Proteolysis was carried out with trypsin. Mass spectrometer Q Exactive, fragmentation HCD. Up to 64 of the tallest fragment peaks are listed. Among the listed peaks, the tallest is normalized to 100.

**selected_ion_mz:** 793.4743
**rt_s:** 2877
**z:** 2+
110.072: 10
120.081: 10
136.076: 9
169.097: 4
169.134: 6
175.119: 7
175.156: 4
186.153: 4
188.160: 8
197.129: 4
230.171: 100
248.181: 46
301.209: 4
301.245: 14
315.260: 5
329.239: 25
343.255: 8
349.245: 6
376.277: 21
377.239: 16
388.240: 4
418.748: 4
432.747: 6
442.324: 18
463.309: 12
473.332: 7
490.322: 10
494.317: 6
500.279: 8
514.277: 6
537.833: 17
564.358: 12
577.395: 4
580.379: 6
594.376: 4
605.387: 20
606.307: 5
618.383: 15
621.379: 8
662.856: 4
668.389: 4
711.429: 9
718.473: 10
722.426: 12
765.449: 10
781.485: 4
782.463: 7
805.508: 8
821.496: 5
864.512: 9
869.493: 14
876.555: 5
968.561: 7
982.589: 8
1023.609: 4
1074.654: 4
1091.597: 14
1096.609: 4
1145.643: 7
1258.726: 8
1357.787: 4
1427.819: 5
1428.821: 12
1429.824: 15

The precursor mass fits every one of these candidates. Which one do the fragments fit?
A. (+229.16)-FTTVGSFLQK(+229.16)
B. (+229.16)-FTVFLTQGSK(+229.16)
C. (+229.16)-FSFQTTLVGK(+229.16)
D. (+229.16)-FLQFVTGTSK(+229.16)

Final answer: D, (+229.16)-FLQFVTGTSK(+229.16). Matching b and y ions: 2 for A, 3 for B, 2 for C and 13 for D.

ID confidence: near certain, 99%
Fragment assignments: 120.081 = imm(F); 230.171 = tag ion; 349.245 = a1; 376.277 = y1; 377.239 = b1; 463.309 = y2; 490.322 = b2; 564.358 = y3; 618.383 = b3; 621.379 = y4; 722.426 = y5; 765.449 = b4; 821.496 = y6; 864.512 = b5; 968.561 = y7; 1096.609 = y8